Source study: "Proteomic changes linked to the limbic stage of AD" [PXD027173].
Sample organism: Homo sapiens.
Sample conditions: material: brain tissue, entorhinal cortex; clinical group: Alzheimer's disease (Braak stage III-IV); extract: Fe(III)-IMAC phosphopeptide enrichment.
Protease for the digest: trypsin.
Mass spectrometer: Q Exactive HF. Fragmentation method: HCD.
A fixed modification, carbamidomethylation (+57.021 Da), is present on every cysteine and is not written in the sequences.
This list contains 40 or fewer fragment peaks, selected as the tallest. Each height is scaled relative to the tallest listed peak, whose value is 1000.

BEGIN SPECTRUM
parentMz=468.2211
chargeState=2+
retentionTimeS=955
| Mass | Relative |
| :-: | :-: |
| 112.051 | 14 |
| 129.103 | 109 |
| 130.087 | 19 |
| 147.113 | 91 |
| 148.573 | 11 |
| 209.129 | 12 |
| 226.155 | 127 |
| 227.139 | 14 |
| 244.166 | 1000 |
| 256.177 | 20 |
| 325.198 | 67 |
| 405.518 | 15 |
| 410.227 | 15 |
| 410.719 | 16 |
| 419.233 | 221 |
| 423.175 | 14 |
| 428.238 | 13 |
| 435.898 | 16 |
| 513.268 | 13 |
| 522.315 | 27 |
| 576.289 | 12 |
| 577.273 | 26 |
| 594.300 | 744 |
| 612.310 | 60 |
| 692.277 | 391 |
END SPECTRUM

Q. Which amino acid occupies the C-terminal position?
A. K = lysine.

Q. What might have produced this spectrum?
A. RVS[+79.9663]GPDPK
ID confidence: confident

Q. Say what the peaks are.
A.
- 244.166: y2
- 594.300: b6-H3PO4
- 692.277: b6
- 419.233: precursor-H3PO4++
- 226.155: y2-H2O
- 129.103: y1-H2O
- 147.113: y1
- 325.198: b3-H3PO4
- 256.177: b2
- 130.087: y1-NH3
- 227.139: y2-NH3
- 423.175: b3
- 513.268: y5

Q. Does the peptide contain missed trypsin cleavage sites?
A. 1; cleavage was missed after R1.

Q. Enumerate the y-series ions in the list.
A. y1, y2 and y5.